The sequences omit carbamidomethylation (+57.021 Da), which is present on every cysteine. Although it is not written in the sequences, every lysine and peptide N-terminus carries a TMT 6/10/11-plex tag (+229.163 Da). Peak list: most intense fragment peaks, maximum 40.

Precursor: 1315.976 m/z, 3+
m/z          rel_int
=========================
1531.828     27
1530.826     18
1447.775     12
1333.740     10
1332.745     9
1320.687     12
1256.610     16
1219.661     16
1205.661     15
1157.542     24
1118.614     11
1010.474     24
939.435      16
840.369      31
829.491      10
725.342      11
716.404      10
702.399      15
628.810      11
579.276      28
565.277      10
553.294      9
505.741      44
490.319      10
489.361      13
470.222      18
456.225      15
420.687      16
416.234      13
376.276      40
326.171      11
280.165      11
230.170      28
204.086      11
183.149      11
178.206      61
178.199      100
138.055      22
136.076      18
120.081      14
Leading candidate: ADHGDDVAFVFGSYLWDM[Oxidation]NLDLTEEEELLK - 90%
Modified residues: oxidation on M18
Formula: C172[13C]8H267N37[15N]2O58S
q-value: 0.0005
From protein: Pyrethroid hydrolase Ces2a (Ces2a, Q8QZR3)
Observed mass: 3944.906 Da
Residues the ladder does not order: A1-D2, G4-D5, F11-L20, E24-L28
Matched peaks: 376.276 [y1+ +K], 489.361 [y2+ +L], 1118.614 [y7+], 1219.661 [y8+ +T], 1332.745 [y9+ +L], 1447.775 [y10+ +D], 416.234 [b2+ +AD], 553.294 [b3+ +H], 725.342 [b5+ +GD], 840.369 [b6+ +D], 420.687 [b6++], 939.435 [b7+ +V], 470.222 [b7++], 1010.474 [b8+ +A], 505.741 [b8++], 1157.542 [b9+ +F], 579.276 [b9++], 1256.610 [b10+ +V], 628.810 [b10++], 120.081 [immonium F], 136.076 [immonium Y], 230.170 [whole tag], 1333.740 [y9+ M+1]

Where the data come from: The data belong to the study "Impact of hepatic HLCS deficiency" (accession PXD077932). The sample is from Mus musculus. Experimental condition: run type: fraction series; material: liver; genotype: Hlcs floxed; time: 24 h fasted; tmt mix: eGFP-injected control and iCre-injected Hlcs liver knockout; fraction: 14. enzyme=trypsin. The instrument in this experiment was Orbitrap Fusion Lumos; ions were fragmented by HCD.